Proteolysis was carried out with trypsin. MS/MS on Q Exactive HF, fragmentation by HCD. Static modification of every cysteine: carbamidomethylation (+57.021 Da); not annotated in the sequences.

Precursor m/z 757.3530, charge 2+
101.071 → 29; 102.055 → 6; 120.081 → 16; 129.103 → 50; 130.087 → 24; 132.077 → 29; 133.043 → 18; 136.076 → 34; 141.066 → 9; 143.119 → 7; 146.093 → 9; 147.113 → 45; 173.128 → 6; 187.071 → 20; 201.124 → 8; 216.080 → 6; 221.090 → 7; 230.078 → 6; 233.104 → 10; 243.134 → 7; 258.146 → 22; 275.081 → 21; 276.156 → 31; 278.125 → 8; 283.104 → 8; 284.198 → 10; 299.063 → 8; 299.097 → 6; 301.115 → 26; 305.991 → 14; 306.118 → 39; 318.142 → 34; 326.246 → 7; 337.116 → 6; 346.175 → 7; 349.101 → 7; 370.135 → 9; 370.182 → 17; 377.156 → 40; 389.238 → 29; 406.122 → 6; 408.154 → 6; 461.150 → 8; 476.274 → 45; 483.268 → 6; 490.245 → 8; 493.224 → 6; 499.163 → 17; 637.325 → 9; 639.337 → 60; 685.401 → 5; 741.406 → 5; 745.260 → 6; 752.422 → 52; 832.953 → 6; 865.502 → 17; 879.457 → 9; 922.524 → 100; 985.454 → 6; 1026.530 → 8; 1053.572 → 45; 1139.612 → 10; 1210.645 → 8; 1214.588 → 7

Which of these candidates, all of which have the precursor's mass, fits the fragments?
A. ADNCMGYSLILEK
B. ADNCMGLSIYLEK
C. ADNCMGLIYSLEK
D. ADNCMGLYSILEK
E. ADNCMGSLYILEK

C

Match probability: 99%
Annotation: immonium E (102.055), y1-H2O (129.103), y1-NH3 (130.087), immonium C(cam) (133.043), immonium Y (136.076), y1 (147.113), internal-SL-CO (173.128), b2 (187.071), internal-SL (201.124), internal-DN (230.078), internal-LE (243.134), y2-H2O (258.146), internal-NC (275.081), y2 (276.156), b3-H2O (283.104), internal-GLI (284.198), b3 (301.115), internal-CMG (349.101), y3 (389.238), internal-NCM (406.122), b4 (461.150), y4 (476.274), y5 (639.337), b7-NH3 (745.260), y6 (752.422), y7 (865.502), y8 (922.524), y9 (1053.572)